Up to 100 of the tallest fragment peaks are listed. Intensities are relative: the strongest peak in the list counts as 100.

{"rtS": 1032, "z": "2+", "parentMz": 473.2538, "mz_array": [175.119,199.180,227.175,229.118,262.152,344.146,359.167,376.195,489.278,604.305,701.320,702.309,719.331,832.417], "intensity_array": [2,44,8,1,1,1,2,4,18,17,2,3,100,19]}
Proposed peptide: LIDDLNSR
Reliability: almost certain, 99%
Modifications: none | Chemical formula: C39H68N12O15 | Calculated mass: 944.4927 Da | Error: +0.4 ppm | Share of listed intensity explained: 100% | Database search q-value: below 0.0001 | Organism: Akkermansia muciniphila | Precursor neutral mass: 944.493 Da | Stretches of unproven order: none
Annotated peaks:
719.331  y(6)
199.180  a(2)
832.417  y(7)
489.278  y(4)
604.305  y(5)
227.175  b(2)
376.195  y(3)
702.309  y(6)-NH3
701.320  y(6)-H2O
175.119  y(1)
359.167  y(3)-NH3
344.146  internal-IDD
262.152  y(2)
229.118  internal-ID

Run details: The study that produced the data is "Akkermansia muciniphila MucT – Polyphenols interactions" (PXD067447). Material from Akkermansia muciniphila ATCC BAA-835 was analysed. Conditions of this sample: strain: MucT (ATCC BAA-835); material: cells; medium: basal medium; treatment: vehicle control; time: 21 h. Cleavage enzyme: trypsin. Measured on Orbitrap Exploris 480 (HCD).